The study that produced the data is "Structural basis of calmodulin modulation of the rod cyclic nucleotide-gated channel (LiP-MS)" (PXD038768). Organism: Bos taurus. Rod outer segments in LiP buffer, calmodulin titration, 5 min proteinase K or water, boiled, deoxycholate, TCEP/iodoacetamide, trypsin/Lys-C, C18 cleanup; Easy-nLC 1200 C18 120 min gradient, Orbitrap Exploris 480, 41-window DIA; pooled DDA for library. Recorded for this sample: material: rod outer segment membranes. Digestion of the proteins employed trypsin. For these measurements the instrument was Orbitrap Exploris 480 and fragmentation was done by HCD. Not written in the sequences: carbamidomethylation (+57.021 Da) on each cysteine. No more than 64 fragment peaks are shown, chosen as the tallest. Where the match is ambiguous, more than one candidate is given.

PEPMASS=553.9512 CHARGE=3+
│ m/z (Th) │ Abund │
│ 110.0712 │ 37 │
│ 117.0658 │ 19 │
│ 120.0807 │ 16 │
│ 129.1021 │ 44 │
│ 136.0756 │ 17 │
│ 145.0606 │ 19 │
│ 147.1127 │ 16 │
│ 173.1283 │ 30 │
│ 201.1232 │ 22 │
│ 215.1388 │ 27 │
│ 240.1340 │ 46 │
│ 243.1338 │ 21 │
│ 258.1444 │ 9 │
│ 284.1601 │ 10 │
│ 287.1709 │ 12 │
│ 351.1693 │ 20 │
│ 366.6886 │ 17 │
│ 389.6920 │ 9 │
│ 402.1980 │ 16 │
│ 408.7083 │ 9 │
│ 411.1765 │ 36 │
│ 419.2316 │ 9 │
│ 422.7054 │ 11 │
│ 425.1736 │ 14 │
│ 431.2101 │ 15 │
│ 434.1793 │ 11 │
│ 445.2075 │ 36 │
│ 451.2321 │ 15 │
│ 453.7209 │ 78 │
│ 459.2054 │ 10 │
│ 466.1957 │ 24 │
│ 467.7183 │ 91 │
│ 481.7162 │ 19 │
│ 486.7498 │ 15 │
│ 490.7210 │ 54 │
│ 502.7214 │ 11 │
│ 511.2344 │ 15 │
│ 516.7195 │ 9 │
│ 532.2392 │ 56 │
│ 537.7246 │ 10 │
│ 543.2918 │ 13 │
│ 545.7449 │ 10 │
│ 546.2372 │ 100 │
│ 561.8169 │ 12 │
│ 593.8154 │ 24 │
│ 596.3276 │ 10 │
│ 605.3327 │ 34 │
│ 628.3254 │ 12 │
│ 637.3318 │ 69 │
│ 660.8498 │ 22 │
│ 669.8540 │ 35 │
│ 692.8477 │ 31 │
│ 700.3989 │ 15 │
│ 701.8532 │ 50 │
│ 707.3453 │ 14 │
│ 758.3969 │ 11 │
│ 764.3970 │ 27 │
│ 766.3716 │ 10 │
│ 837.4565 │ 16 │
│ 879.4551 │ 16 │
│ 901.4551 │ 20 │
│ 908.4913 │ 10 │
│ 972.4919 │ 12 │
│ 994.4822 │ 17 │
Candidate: GSLESTLAHGLKN(+0.98)GM(+15.99)K
Certainty: secure, 99%
Lower-ranked matches: none close
PTMs: deamidation on N13 and oxidation on M15
Theoretical neutral mass: 1658.8298 Da
Cleavages seen: 11 of 15
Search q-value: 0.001
Protein match: Peripherin-2 (PRPH2, P17810)
Order not fixed by the main ion series: G1-S2, G10-K12, G14-M15
Peak labels:
147.1127 → y1
351.1693 → y3
466.1957 → y4
764.3970 → y7
901.4551 → y8
451.2321 → y8²⁺
972.4919 → y9
486.7498 → y9²⁺
543.2918 → y10²⁺
593.8154 → y11²⁺
637.3318 → y12²⁺
701.8532 → y13²⁺
758.3969 → y14²⁺
145.0606 → b2
258.1444 → b3
129.1021 → y1-H2O
287.1709 → y3-CH4SO
402.1980 → y4-CH4SO
700.3989 → y7-CH4SO
837.4565 → y8-CH4SO
419.2316 → y8-CH4SO²⁺
908.4913 → y9-CH4SO
561.8169 → y11-CH4SO²⁺
605.3327 → y12-CH4SO²⁺
628.3254 → y12-H2O²⁺
669.8540 → y13-CH4SO²⁺
692.8477 → y13-H2O²⁺
240.1340 → b3-H2O
117.0658 → a2
431.2101 → int(LEST)
110.0712 → H immonium